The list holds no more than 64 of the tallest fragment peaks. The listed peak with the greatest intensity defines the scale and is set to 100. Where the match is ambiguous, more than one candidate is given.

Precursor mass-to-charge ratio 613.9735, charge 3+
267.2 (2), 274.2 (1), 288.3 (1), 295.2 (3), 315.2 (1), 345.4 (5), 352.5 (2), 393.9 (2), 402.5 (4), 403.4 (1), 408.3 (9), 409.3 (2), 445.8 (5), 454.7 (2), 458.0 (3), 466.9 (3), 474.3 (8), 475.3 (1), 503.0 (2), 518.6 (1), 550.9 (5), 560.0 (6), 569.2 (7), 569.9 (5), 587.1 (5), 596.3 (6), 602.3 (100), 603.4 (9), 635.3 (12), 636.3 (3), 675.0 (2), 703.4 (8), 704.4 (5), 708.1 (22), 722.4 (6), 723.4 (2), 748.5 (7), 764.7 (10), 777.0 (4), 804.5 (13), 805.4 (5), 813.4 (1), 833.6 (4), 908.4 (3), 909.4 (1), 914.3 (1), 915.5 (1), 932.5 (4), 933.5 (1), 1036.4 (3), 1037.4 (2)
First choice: M[Oxidation]FIGGLSWQTTQEGLR
Estimated probability: 99%
Mods: oxidation on M1
Precursor error: +0.1 ppm
Intensity explained: 84%
Neutral mass: 1838.899 Da
Assigned peaks:
288.3,y2 +LR
345.4,y3 +G
474.3,y4 +E
602.3,y5 +Q
703.4,y6 +T
804.5,y7 +T
932.5,y8 +Q
466.9,y8++
560.0,y9++ +W
295.2,b2 +M[Oxidation]F
408.3,b3 +I
635.3,b6 +GGL
722.4,b7 +S
908.4,b8 +W
454.7,b8++
1036.4,b9 +Q
569.2,b10++ +T
748.5,b13++ +TQE
777.0,b14++ +G
833.6,b15++ +L
550.9,y9-H2O++
708.1,y13-H2O++
764.7,y14-H2O++
445.8,b8-H2O++
675.0,b12-H2O++
267.2,a2
409.3,b3 isotope
475.3,y4 isotope
636.3,b6 isotope
723.4,b7 isotope
805.4,y7 isotope
909.4,b8 isotope
933.5,y8 isotope
1037.4,b9 isotope

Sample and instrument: The analysed material came from Xenopus laevis. Sample details: material: oocytes; extract: glutathione pull-down, in-gel tryptic digest. Proteins were subjected to digestion with trypsin. Spectrometer: LTQ Orbitrap Velos. Fragment tolerance: 0.5 m/z.